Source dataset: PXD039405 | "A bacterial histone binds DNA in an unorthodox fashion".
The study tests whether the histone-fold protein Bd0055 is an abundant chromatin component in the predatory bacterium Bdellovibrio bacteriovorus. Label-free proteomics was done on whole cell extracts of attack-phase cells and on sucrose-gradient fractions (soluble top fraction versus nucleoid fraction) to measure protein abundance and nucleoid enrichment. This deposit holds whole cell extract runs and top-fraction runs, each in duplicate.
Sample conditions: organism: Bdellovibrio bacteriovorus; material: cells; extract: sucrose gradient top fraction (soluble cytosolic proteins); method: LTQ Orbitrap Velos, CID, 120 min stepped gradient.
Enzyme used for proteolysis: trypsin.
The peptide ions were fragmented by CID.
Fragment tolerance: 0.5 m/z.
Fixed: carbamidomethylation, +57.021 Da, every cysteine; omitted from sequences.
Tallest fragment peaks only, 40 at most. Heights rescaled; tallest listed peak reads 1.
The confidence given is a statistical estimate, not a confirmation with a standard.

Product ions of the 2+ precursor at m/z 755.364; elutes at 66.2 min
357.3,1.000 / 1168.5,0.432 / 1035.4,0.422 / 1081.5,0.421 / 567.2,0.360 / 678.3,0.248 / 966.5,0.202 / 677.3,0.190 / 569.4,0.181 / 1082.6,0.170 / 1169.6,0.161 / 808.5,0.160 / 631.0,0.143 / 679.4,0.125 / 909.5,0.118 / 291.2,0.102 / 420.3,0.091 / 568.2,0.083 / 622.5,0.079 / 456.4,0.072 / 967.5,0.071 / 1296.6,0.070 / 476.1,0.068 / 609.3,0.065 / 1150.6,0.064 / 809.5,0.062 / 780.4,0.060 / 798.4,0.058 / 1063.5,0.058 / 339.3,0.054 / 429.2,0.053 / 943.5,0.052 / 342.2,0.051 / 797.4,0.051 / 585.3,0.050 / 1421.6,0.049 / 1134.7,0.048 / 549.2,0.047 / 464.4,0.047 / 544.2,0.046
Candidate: VNQSN[+0.9840]GTIQFESGK - 99%
PTMs: deamidation on N5; Calculated monoisotopic mass: 1508.7107 Da; Bonds covered: 9 of 13; Protein match: DUF4097 domain-containing protein (B9G79_08675, A0A1Z3N850); Residues: 217-230; Taxon: Bdellovibrio bacteriovorus
Peaks accounted for: 291.2 -> y3+ | 342.2 -> b3+ | 420.3 -> y4+ | 429.2 -> b4+ | 544.2 -> b5+ | 549.2 -> y5-H2O+ | 567.2 -> y5+ | 568.2 -> y5+ M+1 | 585.3 -> y11++ | 677.3 -> y6-H2O+ | 678.3 -> y6-NH3+ | 679.4 -> y6-NH3+ M+1 | 797.4 -> b8-H2O+ | 798.4 -> b8-NH3+ | 808.5 -> y7+ | 809.5 -> y7+ M+1 | 909.5 -> y8+ | 943.5 -> b9+ | 966.5 -> y9+ | 967.5 -> y9+ M+1 | 1063.5 -> y10-H2O+ | 1081.5 -> y10+ | 1082.6 -> y10+ M+1 | 1150.6 -> y11-H2O+ | 1168.5 -> y11+ | 1169.6 -> y11+ M+1 | 1296.6 -> y12+